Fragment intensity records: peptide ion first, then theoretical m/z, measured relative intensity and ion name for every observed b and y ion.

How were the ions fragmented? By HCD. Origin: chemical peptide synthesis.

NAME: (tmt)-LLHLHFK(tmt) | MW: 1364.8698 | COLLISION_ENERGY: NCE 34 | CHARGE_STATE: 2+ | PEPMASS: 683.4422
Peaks
343.2543, 65 b1+
376.2757, 54 y1+
387.2472, 2 y4++
455.7767, 9 y5++
456.3383, 63 b2+
512.3187, 15 y6++
523.3442, 58 y2+
593.3973, 71 b3+
660.4031, 100 y3+
706.4813, 46 b4+
773.4871, 45 y4+
843.5402, 20 b5+
910.5460, 44 y5+
990.6086, 10 b6+
1023.6301, 20 y6+

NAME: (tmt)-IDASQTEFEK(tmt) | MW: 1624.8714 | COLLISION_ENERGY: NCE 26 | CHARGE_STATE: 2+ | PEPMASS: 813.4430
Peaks
343.2543, 50 b1+
376.2757, 62 y1+
458.2812, 100 b2+
505.3183, 19 y2+
529.3184, 24 b3+
616.3503, 29 b4+
652.3867, 36 y3+
744.4089, 25 b5+
781.4293, 44 y4+
845.4566, 17 b6+
882.4770, 32 y5+
974.4992, 33 b7+
1010.5356, 15 y6+
1097.5676, 39 y7+
1121.5676, 14 b8+
1168.6047, 74 y8+
1250.6102, 43 b9+
1283.6317, 52 y9+

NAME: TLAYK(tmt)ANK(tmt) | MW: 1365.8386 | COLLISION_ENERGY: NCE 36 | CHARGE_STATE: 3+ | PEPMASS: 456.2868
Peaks
215.1390, 35 b2+
286.1761, 7 b3+
376.2757, 21 y1+
459.8105, 40 y4++
490.3187, 18 y2+
541.3422, 46 y5++
561.3558, 31 y3+
576.8607, 100 y6++
633.4027, 3 y7++

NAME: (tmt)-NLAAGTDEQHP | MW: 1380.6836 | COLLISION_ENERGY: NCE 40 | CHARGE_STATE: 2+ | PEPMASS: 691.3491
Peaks
116.0706, 11 y1+
253.1295, 25 y2+
344.2131, 45 b1+
457.2972, 56 b2+
528.3343, 100 b3+
599.3714, 69 b4+
633.8174, 2 b10++
656.3929, 36 b5+
757.4406, 23 b6+
872.4675, 88 b7+
1001.5101, 68 b8+
1129.5687, 38 b9+

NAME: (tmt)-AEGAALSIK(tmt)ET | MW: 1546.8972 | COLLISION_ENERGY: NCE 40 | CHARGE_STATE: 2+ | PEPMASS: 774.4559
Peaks
301.2073, 88 b1+
430.2499, 54 b2+
487.2714, 34 b3+
558.3085, 68 b4+
606.3660, 47 y3+
629.3456, 100 b5+
650.4055, 29 b9++
714.9268, 21 b10++
719.4501, 16 y4+
742.4297, 63 b6+
806.4821, 34 y5+
829.4617, 66 b7+
919.5662, 16 y6+
942.5458, 14 b8+
990.6033, 10 y7+
1118.6619, 11 y9+
1247.7045, 10 y10+

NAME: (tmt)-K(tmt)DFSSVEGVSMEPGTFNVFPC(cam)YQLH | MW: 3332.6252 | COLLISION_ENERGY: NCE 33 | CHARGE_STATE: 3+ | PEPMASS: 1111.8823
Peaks
156.0768, 29 y1+
269.1608, 11 y2+
351.7312, 17 b2++
397.2194, 7 y3+
425.2654, 2 b3++
468.7814, 4 b4++
512.2974, 16 b5++
560.2827, 8 y4+
561.8316, 20 b6++
587.4281, 6 b1+
626.3529, 45 b7++
654.8636, 100 b8++
702.4550, 14 b2+
704.3978, 73 b9++
720.3134, 5 y5+
747.9139, 90 b10++
790.3718, 13 y13++
813.4341, 19 b11++
817.3661, 98 y6+
849.5234, 4 b3+
877.9554, 92 b12++
926.4818, 2 b13++
936.5555, 3 b4+
954.9925, 2 b14++
964.4346, 36 y7+
1005.5164, 5 b15++
1023.5875, 4 b5+
1063.5029, 5 y8+
1079.0505, 3 b16++
1122.6559, 9 b6+
1136.0720, 9 b17++
1177.5459, 8 y9+
1185.6062, 9 b18++
1251.6985, 11 b7+
1259.1404, 3 b19++
1308.7200, 11 b8+
1324.6143, 4 y10+
1407.7885, 12 b9+
1425.6620, 3 y11+
1482.6835, 2 y12+
1494.8204, 5 b10+
1579.7362, 14 y13+
1625.8610, 4 b11+
1754.9036, 9 b12+

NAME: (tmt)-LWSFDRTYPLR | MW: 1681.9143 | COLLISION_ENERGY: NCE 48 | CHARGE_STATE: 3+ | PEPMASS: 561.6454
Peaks
175.1190, 100 y1+
193.1315, 2 y3++
288.2030, 6 y2+
343.2543, 53 b1+
385.2558, 32 y3+
403.2376, 14 y6++
517.7847, 19 b6++
529.3336, 21 b2+
548.3191, 14 y4+
568.3085, 6 b7++
577.8013, 2 y9++
616.3656, 21 b3+
649.3668, 14 y5+
649.8402, 2 b8++
670.8409, 2 y10++
763.4340, 6 b4+
878.4610, 11 b5+

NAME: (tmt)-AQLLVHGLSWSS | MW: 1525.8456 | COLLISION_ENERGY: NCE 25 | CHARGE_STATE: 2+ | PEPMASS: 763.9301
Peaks
379.1612, 7 y3+
446.2843, 16 b6++
466.1932, 5 y4+
474.7950, 48 b7++
531.3371, 90 b8++
542.3500, 7 b3+
574.8531, 100 b9++
636.2988, 11 y6+
655.4340, 23 b4+
667.8928, 22 b10++
711.4088, 81 b11++
754.5024, 50 b5+
773.3577, 34 y7+
891.5613, 36 b6+
948.5828, 8 b7+
1061.6669, 8 b8+

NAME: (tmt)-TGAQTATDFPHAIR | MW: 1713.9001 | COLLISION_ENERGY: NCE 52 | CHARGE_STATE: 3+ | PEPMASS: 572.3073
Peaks
175.1190, 42 y1+
248.6532, 19 y4++
288.2030, 11 y2+
297.1795, 4 y5++
331.2179, 24 b1+
359.2401, 29 y3+
388.2393, 80 b2+
459.2765, 100 b3+
496.2990, 18 y4+
587.3350, 39 b4+
593.3518, 20 y5+
688.3827, 6 b5+
740.4202, 8 y6+
759.4199, 2 b6+
855.4471, 1 y7+
975.4944, 1 b8+

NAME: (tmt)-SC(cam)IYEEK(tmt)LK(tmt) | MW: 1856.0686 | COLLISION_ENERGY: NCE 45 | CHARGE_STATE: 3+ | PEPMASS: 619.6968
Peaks
317.2022, 47 b1+
376.2757, 73 y1+
423.8125, 11 y3++
477.2329, 100 b2+
488.3338, 6 y4++
489.3598, 41 y2+
552.8551, 4 y5++
590.3170, 59 b3+
634.3867, 9 y6++
684.8653, 10 b7++
741.4073, 4 b8++
753.3802, 42 b4+
846.6177, 8 y3+
882.4229, 47 b5+
975.6603, 7 y4+
1011.4655, 39 b6+
1104.7029, 11 y5+
1267.7662, 9 y6+

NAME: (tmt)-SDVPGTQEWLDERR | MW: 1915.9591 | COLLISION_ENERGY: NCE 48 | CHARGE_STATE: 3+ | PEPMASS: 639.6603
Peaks
166.1137, 11 y2++
175.1190, 45 y1+
230.6350, 13 y3++
317.2022, 8 b1+
331.2201, 3 y2+
432.2292, 100 b2+
437.7301, 1 y6++
460.2627, 3 y3+
531.2976, 29 b3+
628.3503, 3 b4+
685.3718, 6 b5+
786.4195, 1 b6+

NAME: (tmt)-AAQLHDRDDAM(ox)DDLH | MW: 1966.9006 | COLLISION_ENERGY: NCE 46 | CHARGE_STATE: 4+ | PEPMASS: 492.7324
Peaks
156.0768, 100 y1+
269.1608, 12 y2+
301.2073, 30 b1+
372.2444, 43 b2+
375.7266, 1 b5++
379.5385, 2 b8+++
384.1878, 2 y3+
417.8808, 12 b9+++
433.2401, 3 b6++
441.5599, 1 b10+++
499.2147, 2 y4+
500.3030, 37 b3+
567.2563, 2 b13+++
568.8041, 3 b8++
613.3871, 8 b4+
626.3176, 14 b9++
661.8362, 3 b10++
865.4730, 1 b6+